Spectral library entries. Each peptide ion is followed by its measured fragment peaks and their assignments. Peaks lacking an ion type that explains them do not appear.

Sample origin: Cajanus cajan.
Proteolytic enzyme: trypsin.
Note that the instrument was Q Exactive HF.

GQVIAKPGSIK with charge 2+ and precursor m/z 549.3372
130.087 94 y1-NH3
147.113 94 y1
169.061 319 b2-NH3
186.087 999 b2
200.140 107 internal AK
224.104 69 internal PGS-H2O
242.113 211 internal PGS
285.155 245 b3
456.798 80 y9²⁺
483.294 79 y5-H2O
501.303 996 y5
629.399 234 y6
700.437 626 y7
813.519 504 y8
912.588 223 y9
ID confidence: 99%

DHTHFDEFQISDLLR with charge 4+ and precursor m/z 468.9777
158.092 87 y1-NH3
175.119 525 y1
201.123 124 internal IS
203.066 34 internal SD
229.119 29 internal DL
239.114 48 internal HT
245.076 49 internal DE
253.093 194 b2
263.102 33 internal FD
271.176 123 y2-NH3
276.134 29 internal FQ
288.202 208 y2
316.150 101 internal ISD
319.638 96 b5²⁺
336.130 31 b3-H2O
354.141 42 b3
368.145 55 b6-H2O²⁺
377.151 352 b6²⁺
401.287 531 y3
432.666 99 b7-H2O²⁺
441.672 484 b7²⁺
473.188 51 b4-H2O
491.199 136 b4
501.208 146 internal THFD
515.207 137 b8²⁺
516.314 537 y4
529.203 32 internal HFDE
579.237 31 b9²⁺
585.335 51 y5-H2O
603.346 999 y5
638.268 118 b5
716.430 203 y6
735.283 38 b6-H2O
753.293 180 b6
854.337 30 a7
864.328 51 b7-H2O
882.337 489 b7
1001.414 42 a8
1029.405 154 b8
ID confidence: 99%

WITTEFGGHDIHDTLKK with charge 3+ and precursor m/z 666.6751
130.086 117 y1-NH3
147.113 139 y1
159.092 517 imm W
185.092 134 internal TT-H2O
203.103 114 internal TT
231.098 57 internal TE
242.186 47 internal LK
253.092 38 internal HD
272.176 999 a2
275.207 166 y2
300.170 97 b2
314.135 148 internal TTE-H2O
332.145 41 internal TTE
388.292 36 y3
489.339 102 y4
604.365 108 y5
610.822 58 y11²⁺
684.356 166 y12²⁺
739.872 117 y13-H2O²⁺
741.426 151 y6
748.879 55 y13²⁺
849.927 261 y15²⁺
854.505 125 y7
906.461 34 y16²⁺
969.538 128 y8
1163.619 47 y10
1220.638 183 y11
1367.704 125 y12
ID confidence: 99%

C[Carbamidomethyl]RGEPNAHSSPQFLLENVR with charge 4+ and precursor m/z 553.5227
158.092 47 y1-NH3
175.119 166 y1
215.139 27 internal LE-CO
226.119 162 internal PQ
243.133 27 internal LE
244.093 48 internal EN
257.161 21 y2-NH3
274.186 51 y2
317.139 21 b2
357.177 42 internal LEN
371.202 66 y3-NH3
373.187 25 internal PQF
388.230 210 y3
461.702 161 b8²⁺
475.206 20 a4
496.211 145 b9-H2O²⁺
499.262 48 y4-H2O
503.201 131 b4
505.217 135 b9²⁺
517.272 543 y4
539.728 432 b10-H2O²⁺
548.733 268 b10²⁺
582.251 51 b5-H2O
588.254 54 b11-H2O²⁺
597.260 80 b11²⁺
613.332 20 y5-NH3
630.356 999 y5
652.280 59 b12-H2O²⁺
661.288 557 b12²⁺
714.300 52 b6
726.310 24 b13-NH3²⁺
734.823 113 b13²⁺
743.440 261 y6
757.337 83 a7
785.335 240 b7
890.509 188 y7
922.392 116 b8
1009.429 74 b9
1068.465 50 a10
1078.447 49 b10-H2O
1096.456 129 b10
ID confidence: 99%

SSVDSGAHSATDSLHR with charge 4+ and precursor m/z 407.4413
147.076 466 a2
156.592 67 y2²⁺
157.060 92 b2-H2O
159.112 599 internal SV-CO
169.097 211 internal SV-H2O
175.071 369 b2
175.119 525 y1
185.056 66 internal DS-H2O
187.107 171 internal SV
203.066 71 internal DS
209.103 81 internal AH
215.102 81 internal VD
225.098 134 internal HS
242.077 155 internal DSG-H2O
256.129 61 b3-H2O
256.650 92 y4²⁺
260.087 63 internal DSG
266.124 62 internal GAH
295.151 90 y2-NH3
312.177 456 y2
353.157 123 internal SGAH
425.261 184 y3
443.722 48 y8²⁺
503.246 219 y9-H2O²⁺
512.251 249 y9²⁺
512.293 611 y4
576.279 81 y11²⁺
610.790 74 y12-H2O²⁺
619.795 192 y12²⁺
627.320 233 y5
668.302 128 y13-H2O²⁺
677.310 259 y13²⁺
728.367 313 y6
799.404 429 y7
868.426 115 y8-H2O
869.417 74 y8-NH3
886.436 999 y8
1023.494 145 y9
ID confidence: 99%